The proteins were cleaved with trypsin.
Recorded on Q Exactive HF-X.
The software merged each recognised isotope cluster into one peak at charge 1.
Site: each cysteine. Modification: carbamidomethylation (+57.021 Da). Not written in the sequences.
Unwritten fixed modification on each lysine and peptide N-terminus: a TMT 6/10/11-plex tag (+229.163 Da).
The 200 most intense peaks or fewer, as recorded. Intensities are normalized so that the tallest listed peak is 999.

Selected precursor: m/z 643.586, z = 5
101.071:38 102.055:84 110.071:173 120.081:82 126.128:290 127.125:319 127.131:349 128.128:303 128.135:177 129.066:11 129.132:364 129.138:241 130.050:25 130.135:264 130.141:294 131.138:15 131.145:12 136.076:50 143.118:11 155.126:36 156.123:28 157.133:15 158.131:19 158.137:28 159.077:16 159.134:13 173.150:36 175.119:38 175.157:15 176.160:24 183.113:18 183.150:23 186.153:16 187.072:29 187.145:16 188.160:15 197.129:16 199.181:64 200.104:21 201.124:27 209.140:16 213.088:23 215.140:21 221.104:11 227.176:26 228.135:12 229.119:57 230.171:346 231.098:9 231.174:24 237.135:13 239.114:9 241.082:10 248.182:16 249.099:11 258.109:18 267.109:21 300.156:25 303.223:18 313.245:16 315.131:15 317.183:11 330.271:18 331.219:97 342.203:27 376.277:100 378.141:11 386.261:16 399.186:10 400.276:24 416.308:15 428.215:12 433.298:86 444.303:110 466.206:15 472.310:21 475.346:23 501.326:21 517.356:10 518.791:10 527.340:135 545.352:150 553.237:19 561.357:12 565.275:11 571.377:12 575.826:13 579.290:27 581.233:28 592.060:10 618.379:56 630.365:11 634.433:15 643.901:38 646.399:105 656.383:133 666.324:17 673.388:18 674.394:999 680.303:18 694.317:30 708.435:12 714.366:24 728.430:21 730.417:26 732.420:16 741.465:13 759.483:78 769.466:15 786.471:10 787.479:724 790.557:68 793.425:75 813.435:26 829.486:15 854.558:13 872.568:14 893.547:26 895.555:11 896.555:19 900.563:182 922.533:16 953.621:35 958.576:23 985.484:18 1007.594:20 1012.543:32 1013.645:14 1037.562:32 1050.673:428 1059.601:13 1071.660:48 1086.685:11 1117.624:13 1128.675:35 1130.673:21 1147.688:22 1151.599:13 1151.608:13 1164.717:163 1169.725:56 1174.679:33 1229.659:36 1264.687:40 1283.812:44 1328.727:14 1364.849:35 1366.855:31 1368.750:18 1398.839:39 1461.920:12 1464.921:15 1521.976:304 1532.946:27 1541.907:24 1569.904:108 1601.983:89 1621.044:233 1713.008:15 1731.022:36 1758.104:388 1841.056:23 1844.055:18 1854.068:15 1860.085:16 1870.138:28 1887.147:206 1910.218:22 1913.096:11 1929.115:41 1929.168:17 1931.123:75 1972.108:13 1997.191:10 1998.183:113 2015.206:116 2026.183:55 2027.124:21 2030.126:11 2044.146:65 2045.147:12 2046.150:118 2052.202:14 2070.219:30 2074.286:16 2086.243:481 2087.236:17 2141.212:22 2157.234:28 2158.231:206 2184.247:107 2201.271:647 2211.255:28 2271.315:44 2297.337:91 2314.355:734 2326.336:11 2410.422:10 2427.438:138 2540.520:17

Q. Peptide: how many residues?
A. 20 residues in total.

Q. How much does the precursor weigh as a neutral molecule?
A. The value is 3212.894 Da, the product of (m/z − 1.00728) and 5.

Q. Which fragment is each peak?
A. 674.394 = b4; 2314.355 = y14; 787.479 = b5; 2201.271 = y13; 2086.243 = y12; 1050.673 = y5; 1758.104 = y9; 129.132 = reporter ion; 127.131 = reporter ion; 230.171 = intact tag; 127.125 = reporter ion; 1521.976 = y7; 128.128 = reporter ion; 130.141 = reporter ion; 126.128 = reporter ion; 130.135 = reporter ion; 129.138 = reporter ion; 1621.044 = y8; 1887.147 = y10; 900.563 = b6; 128.135 = reporter ion; 110.071 = H immonium; 1164.717 = y6; 545.352 = b3; 2427.438 = y15; 527.340 = b3-H2O; 656.383 = b4-H2O; 2015.206 = y11; 1998.183 = y11-NH3; 444.303 = b2; 2184.247 = y13-NH3; 646.399 = a4; 376.277 = y1; 331.219 = b1; 2297.337 = y14-NH3; 433.298 = y2; 102.055 = E immonium; 759.483 = a5; 790.557 = y3; 199.181 = int(LI-CO); 229.119 = int(LD); 618.379 = int(PYK); 136.076 = Y immonium; 101.071 = Q immonium; 1128.675 = b8; 953.621 = y4; 187.072 = int(DA); 342.203 = int(ILD); 201.124 = int(LD-CO); 227.176 = int(LI); 300.156 = int(LDA); 231.174 = intact tag 13C; 213.088 = int(TE-H2O); 1147.688 = y6-NH3; 215.140 = int(LT); 267.109 = int(EH); 472.310 = int(KN); 200.104 = int(AQ); 258.109 = int(QE); 303.223 = a1; 2087.236 = y12 13C; 2540.520 = y16; 209.140 = int(HV-CO); 187.145 = int(LT-CO); 197.129 = int(LT-H2O); 159.077 = int(DA-CO); 466.206 = int(AQEH); 769.466 = b5-H2O; 315.131 = int(DAQ); 416.308 = a2; 131.138 = reporter ion; 1013.645 = b7; 872.568 = a6; 237.135 = int(HV); 131.145 = reporter ion; 708.435 = int(HVKN); 428.215 = int(LDAQ); 571.377 = int(VKN); 249.099 = int(EH-H2O); 2410.422 = y15-NH3; 1997.191 = y11-H2O; 517.356 = a3; 239.114 = int(EH-CO); 231.098 = int(TE)

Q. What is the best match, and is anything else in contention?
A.
1. TLTELILDAQEHVKNPYKGK: 99%